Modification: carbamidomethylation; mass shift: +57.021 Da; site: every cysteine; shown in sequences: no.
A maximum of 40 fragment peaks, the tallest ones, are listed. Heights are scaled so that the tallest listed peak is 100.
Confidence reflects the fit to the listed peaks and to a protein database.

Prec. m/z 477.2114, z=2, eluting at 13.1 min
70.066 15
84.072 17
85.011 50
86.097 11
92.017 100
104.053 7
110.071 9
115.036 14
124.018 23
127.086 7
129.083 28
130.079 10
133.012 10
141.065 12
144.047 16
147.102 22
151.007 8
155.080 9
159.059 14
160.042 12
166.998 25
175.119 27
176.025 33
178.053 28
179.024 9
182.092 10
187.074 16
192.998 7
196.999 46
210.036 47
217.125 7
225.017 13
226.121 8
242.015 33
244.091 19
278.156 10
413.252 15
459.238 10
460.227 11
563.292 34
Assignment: GEGM(+15.99)PQYR, very likely
Intensity explained: 15%
Bonds covered: 4 of 7
Protein: DnaJ homolog subfamily A member 2 (Dnaja2, Q9QYJ0)
Position in protein: 314-321
Species: Mus musculus
Observed mass: 952.408 Da
Order not shown by the fragments: G1-E2, P5-Y7
Labelled peaks:
* 175.119 = y1
* 563.292 = y4
* 187.074 = b2
* 244.091 = b3
* 70.066 = imm P
* 104.053 = imm M

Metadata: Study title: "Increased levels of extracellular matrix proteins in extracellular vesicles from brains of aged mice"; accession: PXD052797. Material from Mus musculus was analysed. The sample: strain: C57BL/6J; material: brain extracellular vesicles. Proteolytic enzyme: trypsin. Instrument = Q Exactive HF.